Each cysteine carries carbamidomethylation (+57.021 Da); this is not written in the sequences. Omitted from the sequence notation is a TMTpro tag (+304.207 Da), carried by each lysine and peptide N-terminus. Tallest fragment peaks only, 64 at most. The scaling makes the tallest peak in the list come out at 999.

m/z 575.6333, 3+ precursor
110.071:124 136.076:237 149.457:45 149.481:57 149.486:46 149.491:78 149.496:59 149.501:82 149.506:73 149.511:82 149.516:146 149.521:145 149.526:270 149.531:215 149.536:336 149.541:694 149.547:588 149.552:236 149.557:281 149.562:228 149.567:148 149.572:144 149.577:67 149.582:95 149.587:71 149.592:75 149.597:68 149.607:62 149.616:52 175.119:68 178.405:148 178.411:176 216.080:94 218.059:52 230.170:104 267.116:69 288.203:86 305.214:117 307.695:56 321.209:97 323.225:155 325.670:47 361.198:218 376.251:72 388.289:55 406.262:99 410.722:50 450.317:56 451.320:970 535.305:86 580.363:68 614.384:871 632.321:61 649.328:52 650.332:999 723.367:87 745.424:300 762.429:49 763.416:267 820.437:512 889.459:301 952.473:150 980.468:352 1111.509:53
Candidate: TEDLGCMYK
Match confidence: confident, 99%
Other possibilities: n/a
Mods: only the fixed ones
Formula: C62[13C]14H123N13[15N]4O23S2
Cleavages seen: 8 of 8
Neutral mass: 1723.878 Da
Order not shown by the fragments: none
Ions assigned: 451.320 y1, 614.384 y2, 307.695 y2++, 745.424 y3, 406.262 b1, 535.305 b2, 650.332 b3, 763.416 b4, 820.437 b5, 980.468 b6, 1111.509 b7, 632.321 b3-H2O, 952.473 a6, 218.059 internal GC, 136.076 imm Y, 305.214 whole tag

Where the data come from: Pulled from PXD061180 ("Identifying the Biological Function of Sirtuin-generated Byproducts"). Sample from Homo sapiens. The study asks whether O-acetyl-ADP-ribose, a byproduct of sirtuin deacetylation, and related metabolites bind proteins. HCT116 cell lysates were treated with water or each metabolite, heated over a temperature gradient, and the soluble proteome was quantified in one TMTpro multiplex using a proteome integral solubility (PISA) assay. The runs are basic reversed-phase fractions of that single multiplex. Experimental condition: strain: HCT116; material: cell lysate; extract: soluble fraction after 48-58 °C heat gradient; multiplexed treatments: water control, O-acetyl-ADP-ribose, ADP-ribose, nicotinamide, NAD, AMP (1 mM each). Protein cleavage by trypsin. MS instrument: Orbitrap Fusion Lumos | fragmentation: HCD.